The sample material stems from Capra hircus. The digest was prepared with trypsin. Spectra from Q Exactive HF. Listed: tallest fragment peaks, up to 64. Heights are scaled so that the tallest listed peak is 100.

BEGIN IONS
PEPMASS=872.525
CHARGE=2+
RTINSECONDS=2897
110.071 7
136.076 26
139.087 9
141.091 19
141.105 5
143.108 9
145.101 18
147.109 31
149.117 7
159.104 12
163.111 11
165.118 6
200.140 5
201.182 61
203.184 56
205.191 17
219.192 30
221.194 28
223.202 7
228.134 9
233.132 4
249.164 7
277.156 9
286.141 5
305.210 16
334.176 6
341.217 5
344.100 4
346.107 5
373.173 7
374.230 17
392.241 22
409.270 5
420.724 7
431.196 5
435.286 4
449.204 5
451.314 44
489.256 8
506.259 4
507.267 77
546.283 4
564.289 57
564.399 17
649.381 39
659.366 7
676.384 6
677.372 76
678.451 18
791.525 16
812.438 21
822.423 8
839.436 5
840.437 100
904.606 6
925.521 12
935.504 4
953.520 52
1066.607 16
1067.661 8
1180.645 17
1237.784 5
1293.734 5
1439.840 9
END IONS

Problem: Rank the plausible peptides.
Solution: {"[iTRAQ8plex]-SDGIYIINLK[iTRAQ8plex]": 0.99}

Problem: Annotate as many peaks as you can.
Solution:
ion	m/z
imm Y	136.076
internal IN-CO	200.140
internal IN	228.134
internal IY	277.156
internal DGI	286.141
whole tag	305.210
internal GIY	334.176
internal IIN	341.217
b1	392.241
internal DGIY	449.204
y1	451.314
b2-H2O	489.256
b2	507.267
b3-H2O	546.283
b3	564.289
y2	564.399
a4	649.381
b4-H2O	659.366
b4	677.372
y3	678.451
y4	791.525
a5	812.438
b5-H2O	822.423
b5	840.437
y5	904.606
a6	925.521
b6-H2O	935.504
b6	953.520
b7	1066.607
y6	1067.661
b8	1180.645
y8	1237.784
b9	1293.734

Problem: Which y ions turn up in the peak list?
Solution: y1, y2, y3, y4, y5, y6 and y8.

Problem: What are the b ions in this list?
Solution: b1, b2, b3, b4, b5, b6, b7, b8 and b9.

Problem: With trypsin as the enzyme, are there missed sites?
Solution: The peptide contains none.

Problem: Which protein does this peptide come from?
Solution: 40S ribosomal protein SA (A0A8C2RWV3), residues 40 to 49 (shared; other genes: 4).